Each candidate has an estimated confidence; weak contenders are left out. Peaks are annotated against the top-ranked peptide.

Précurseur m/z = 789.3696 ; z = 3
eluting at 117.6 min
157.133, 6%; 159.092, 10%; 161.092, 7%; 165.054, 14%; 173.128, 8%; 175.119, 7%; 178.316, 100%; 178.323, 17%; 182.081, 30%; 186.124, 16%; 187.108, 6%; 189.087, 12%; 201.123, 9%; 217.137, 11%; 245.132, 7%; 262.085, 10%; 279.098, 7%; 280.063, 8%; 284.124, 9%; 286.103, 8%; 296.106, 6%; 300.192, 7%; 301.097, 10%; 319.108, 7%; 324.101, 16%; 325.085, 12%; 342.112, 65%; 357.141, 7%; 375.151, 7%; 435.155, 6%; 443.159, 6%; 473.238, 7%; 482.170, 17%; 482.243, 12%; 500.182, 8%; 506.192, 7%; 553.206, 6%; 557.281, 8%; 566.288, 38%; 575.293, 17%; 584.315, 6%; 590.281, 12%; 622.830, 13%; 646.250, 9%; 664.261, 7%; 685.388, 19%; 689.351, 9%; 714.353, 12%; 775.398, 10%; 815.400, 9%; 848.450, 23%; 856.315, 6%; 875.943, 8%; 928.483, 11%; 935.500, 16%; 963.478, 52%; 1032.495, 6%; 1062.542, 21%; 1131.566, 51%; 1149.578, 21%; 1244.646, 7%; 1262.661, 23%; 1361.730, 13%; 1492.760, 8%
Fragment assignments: a2 161.092, internal SL-CO 173.128, y1 182.081, internal GK 186.124, internal VS 187.108, b2 189.087, internal SL 201.123, internal TC(cam) 262.085, internal YN(deam) 279.098, internal VSL 300.192, internal GTC(cam)-H2O 301.097, internal GTC(cam) 319.108, y2-H2O 324.101, y2 342.112, internal SDTA 375.151, internal MSDT 435.155, y3 443.159, b9-H2O^2+ 473.238, y4-H2O 482.170, b9^2+ 482.243, y4 500.182, y5-H2O 553.206, b11-H2O^2+ 566.288, b11^2+ 575.293, internal PTLYN(deam) 590.281, b12-H2O^2+ 622.830, b7 685.388, internal PTLYN(deam)V 689.351, b8 848.450, y8-H2O 856.315, b9 963.478, b10 1062.542, b11-H2O 1131.566, b11 1149.578, b12-H2O 1244.646, b12 1262.661, b13 1361.730, b14 1492.760
Candidates, best first: {"STGKPTLYN(deam)VSLVMSDTAGTC(cam)Y": "near certain"}
Modifications: deamidation on N9 and carbamidomethylation on C21
Chemical formula: C101H160N24O37S2
Mass error: +2.2 ppm
Intensity explained: 65%
Cleavages seen: 13 of 21
Taxon: Homo sapiens
Neutral mass: 2365.087 Da
Residues whose order the peaks leave open: S1-T2, G3-L7, S15-A18

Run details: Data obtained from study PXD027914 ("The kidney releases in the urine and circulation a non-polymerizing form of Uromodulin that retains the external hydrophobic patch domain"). Biological source: Homo sapiens. Conditions of this sample: method: Orbitrap Fusion Lumos, trypsin digest, EThcD. The proteins had been digested by trypsin. Peptides were fragmented with HCD.